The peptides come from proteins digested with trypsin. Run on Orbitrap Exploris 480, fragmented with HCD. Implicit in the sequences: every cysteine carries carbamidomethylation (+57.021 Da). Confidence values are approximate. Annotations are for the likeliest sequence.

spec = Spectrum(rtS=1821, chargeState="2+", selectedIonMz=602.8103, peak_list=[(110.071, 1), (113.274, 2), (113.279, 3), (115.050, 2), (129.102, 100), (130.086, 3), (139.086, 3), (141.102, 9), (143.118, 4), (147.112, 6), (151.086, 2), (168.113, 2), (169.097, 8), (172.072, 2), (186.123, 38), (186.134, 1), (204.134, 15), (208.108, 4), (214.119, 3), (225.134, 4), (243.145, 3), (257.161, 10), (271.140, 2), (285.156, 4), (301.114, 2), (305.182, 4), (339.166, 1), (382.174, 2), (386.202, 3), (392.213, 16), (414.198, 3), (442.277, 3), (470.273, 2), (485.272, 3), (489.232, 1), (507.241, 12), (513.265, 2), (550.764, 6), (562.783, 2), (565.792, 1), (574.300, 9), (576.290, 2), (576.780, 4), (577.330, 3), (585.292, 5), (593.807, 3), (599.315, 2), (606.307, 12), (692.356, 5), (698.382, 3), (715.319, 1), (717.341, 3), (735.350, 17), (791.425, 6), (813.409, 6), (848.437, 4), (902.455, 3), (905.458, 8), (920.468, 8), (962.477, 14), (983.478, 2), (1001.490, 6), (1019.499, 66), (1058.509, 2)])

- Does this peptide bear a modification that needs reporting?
  None.

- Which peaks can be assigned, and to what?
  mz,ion
147.11,y1 +K
204.13,y2 +G
305.18,y3 +T
392.21,y4 +S
507.24,y5 +D
606.31,y6 +V
735.35,y7 +E
848.44,y8 +I
905.46,y9 +G
962.48,y10 +G
1019.50,y11 +G
574.30,y12^2 +K
186.12,b2 +GK
243.15,b3 +G
470.27,b6 +GGI
599.32,b7 +E
698.38,b8 +V
813.41,b9 +D
1001.49,b11 +ST
1058.51,b12 +G
129.10,y1-18
130.09,y1-17
489.23,y5-18
717.34,y7-18
565.79,y12-17^2
168.11,b2-18
169.10,b2-17
225.13,b3-18
983.48,b11-18
442.28,a6
593.81,prec-18^2
115.05,int GG
172.07,int GGG
285.16,int GGGI

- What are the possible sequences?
  GKGGGIEVDSTGK
Chance of being right: 99%